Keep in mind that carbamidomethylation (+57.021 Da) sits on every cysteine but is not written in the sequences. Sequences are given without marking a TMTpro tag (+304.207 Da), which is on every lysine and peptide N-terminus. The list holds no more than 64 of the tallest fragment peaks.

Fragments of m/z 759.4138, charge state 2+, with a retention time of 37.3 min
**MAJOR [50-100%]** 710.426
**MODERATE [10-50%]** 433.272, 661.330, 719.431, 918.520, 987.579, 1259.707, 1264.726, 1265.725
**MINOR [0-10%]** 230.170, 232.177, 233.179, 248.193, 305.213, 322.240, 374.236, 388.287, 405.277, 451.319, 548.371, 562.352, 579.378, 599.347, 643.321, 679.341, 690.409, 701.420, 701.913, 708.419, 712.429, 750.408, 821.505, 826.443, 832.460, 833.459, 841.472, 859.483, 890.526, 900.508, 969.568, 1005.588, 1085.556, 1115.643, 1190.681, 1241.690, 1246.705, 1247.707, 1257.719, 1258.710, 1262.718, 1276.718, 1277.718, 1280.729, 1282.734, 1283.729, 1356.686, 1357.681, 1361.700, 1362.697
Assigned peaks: 305.213 (tag ion), 405.277 (a1), 433.272 (b1), 451.319 (y1), 562.352 (y2-NH3), 579.378 (y2), 599.347 (b3-H3PO4), 690.409 (y3-H2O), 708.419 (y3), 710.426 (precursor-H3PO4²⁺), 712.429 (b4-H3PO4), 750.408 (precursor-H2O²⁺), 821.505 (y4), 841.472 (b5-H3PO4), 890.526 (y5-H3PO4), 987.579 (y6-H3PO4), 1085.556 (y6)
Likeliest peptide: QPS(+79.97)LEQK (confidence 99%)
Calculated monoisotopic mass: 1516.8148 Da; Intensity explained: 56%; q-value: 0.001; Organism: Homo sapiens; Precursor neutral mass: 1516.813 Da

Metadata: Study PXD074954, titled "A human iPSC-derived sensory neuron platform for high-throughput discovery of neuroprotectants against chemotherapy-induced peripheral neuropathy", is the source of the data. The origin of the sample is Homo sapiens. The protease used was trypsin. Fragmentation by HCD; spectra measured on Orbitrap Ascend.